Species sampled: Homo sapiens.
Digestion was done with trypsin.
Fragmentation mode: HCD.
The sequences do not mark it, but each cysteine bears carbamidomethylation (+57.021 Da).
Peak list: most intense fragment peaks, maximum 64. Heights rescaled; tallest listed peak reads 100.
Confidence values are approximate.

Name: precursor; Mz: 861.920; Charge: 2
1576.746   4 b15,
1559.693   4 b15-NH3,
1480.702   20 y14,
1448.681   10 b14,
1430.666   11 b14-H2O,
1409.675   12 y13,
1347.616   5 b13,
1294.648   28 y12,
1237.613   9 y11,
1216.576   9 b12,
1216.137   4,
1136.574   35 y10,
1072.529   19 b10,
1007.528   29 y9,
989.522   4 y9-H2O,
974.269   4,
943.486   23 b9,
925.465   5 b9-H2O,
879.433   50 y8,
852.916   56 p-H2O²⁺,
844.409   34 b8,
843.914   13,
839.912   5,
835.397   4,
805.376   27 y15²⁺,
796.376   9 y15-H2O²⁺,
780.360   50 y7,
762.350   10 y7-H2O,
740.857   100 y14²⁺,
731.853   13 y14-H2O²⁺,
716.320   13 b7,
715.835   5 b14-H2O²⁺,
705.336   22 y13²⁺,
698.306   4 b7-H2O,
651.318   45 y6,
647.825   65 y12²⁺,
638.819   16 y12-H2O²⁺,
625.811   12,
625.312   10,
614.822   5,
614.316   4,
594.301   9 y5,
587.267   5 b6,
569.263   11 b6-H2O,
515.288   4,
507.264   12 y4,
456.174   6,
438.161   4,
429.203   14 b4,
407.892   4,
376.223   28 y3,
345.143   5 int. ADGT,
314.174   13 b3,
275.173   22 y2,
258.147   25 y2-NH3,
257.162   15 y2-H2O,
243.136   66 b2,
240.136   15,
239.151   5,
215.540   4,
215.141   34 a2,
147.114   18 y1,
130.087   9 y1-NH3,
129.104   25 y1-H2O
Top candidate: LEADGTEKVEGSMTQK - very high
Taxon: Homo sapiens
Measured neutral mass: 1721.825 Da